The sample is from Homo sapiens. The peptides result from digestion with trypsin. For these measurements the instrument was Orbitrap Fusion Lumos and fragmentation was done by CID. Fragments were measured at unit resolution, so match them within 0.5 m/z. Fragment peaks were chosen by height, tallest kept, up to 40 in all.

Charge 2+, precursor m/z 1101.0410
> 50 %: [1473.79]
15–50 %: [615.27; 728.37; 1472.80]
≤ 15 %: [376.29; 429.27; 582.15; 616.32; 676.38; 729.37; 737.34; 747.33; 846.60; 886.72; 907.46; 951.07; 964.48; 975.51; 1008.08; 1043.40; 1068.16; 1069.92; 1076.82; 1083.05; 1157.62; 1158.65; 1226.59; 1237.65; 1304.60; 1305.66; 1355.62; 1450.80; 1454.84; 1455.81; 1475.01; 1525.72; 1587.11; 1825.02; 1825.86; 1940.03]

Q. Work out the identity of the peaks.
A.
- b4, 676.38
- b5, 747.33
- b6, 846.60
- y9, 907.46
- y10, 964.48
- b7, 975.51
- y12, 1226.59
- b9, 1237.65
- y13, 1355.62
- b12, 1450.80
- y15, 1525.72
- b16, 1825.02
- b17, 1940.03

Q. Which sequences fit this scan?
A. {"(tmt)-TTIMAVEFDGGVVMGSDSR": 0.99}

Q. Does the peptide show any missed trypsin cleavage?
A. It has none.